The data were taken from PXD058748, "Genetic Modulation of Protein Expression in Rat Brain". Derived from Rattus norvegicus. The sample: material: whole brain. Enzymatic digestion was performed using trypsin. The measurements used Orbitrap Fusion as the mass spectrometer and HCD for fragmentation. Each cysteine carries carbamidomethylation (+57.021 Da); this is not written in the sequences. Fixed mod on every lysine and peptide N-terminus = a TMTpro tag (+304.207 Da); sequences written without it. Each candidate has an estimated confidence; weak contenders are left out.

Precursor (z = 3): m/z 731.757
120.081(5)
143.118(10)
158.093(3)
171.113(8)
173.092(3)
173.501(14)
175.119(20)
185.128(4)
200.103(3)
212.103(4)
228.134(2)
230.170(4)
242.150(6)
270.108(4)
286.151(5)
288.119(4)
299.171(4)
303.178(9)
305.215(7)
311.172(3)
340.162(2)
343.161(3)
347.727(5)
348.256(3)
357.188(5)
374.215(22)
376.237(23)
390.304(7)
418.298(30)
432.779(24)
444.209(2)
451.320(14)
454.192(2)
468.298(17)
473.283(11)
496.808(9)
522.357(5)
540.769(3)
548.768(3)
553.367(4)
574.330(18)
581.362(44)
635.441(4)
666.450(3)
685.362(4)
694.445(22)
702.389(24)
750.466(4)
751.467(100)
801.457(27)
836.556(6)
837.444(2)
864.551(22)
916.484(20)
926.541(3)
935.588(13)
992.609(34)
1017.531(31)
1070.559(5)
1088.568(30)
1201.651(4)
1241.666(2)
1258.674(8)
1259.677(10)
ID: LYIGLAGLATDVQTVAQR
P(correct): 99%
Chemical formula: C92[13C]7H166N24[15N]2O29
Calculated monoisotopic mass: 2192.2490 Da
Explained intensity: 79%
Cleavages seen: 17 of 17
Residues whose order the peaks leave open: none
Labelled peaks: 751.47 is b4 | 581.36 is b2 | 992.61 is b7 | 1017.53 is y9 | 418.30 is b1 | 1088.57 is y10 | 801.46 is y7 | 702.39 is y6 | 864.55 is b5 | 694.45 is b3 | 374.22 is y3 | 175.12 is y1 | 916.48 is y8 | 574.33 is y5 | 935.59 is b6 | 473.28 is y4 | 143.12 is int IG-28 | 1259.68 is y12 M+1 | 303.18 is y2 | 1258.67 is y12 | 171.11 is int IG | 305.22 is tag ion | 390.30 is a1 | 242.15 is int GLA | 836.56 is a5 | 1070.56 is y10-18 | 357.19 is y3-17 | 286.15 is y2-17 | 270.11 is int ATD-18 | 685.36 is y6-17 | 553.37 is a2 | 1201.65 is y11 | 288.12 is int ATD | 185.13 is int LA | 299.17 is int VAQ | 173.09 is int AT | 666.45 is a3 | 200.10 is int AQ | 343.16 is int DVQ | 158.09 is y1-17 | 228.13 is int VQ | 444.21 is int TDVQ